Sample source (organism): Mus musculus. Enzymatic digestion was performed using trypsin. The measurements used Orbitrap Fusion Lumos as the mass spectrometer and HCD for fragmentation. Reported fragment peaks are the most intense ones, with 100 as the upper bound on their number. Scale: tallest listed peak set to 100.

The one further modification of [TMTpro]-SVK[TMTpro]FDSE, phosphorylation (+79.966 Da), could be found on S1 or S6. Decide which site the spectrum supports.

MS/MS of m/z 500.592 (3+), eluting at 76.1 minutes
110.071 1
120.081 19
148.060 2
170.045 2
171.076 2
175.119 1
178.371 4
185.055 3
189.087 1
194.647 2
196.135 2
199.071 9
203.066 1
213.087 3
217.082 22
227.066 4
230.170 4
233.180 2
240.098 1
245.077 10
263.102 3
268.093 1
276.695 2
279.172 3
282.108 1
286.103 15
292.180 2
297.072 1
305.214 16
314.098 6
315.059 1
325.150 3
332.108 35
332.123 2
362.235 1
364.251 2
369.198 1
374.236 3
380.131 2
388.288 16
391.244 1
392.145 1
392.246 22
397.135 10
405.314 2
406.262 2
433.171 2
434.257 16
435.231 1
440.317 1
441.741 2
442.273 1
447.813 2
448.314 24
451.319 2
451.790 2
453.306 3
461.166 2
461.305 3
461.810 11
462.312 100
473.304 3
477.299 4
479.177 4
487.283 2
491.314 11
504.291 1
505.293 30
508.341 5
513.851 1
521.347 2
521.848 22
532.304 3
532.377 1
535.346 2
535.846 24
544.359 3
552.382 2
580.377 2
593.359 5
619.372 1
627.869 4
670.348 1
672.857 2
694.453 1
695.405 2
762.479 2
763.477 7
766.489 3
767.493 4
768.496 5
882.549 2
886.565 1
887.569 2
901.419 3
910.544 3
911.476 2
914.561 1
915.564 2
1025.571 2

S6 accounts for b1+ at 392.246, b3++ at 462.312 and b4++ at 535.846, which S1 cannot do. Result: site S6, [TMTpro]-SVK[TMTpro]FDS[Phospho]E.

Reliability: 99%
Identified fragments: 148.060 -> y1+, 315.059 -> y2+, 392.246 -> b1+, 491.314 -> b2+, 462.312 -> b3++, 535.846 -> b4++, 593.359 -> b5++, 217.082 -> y2-H3PO4+, 332.108 -> y3-H3PO4+, 479.177 -> y4-H3PO4+, 911.476 -> y5-H3PO4+, 473.304 -> b2-H2O+, 453.306 -> b3-H2O++, 627.869 -> b6-H3PO4++, 364.251 -> a1+, 263.102 -> FD internal, 532.377 -> VK[TMTpro] internal, 552.382 -> K[TMTpro]F-CO internal, 580.377 -> K[TMTpro]F internal, 695.405 -> K[TMTpro]FD internal, 120.081 -> F immonium, 305.214 -> tag ion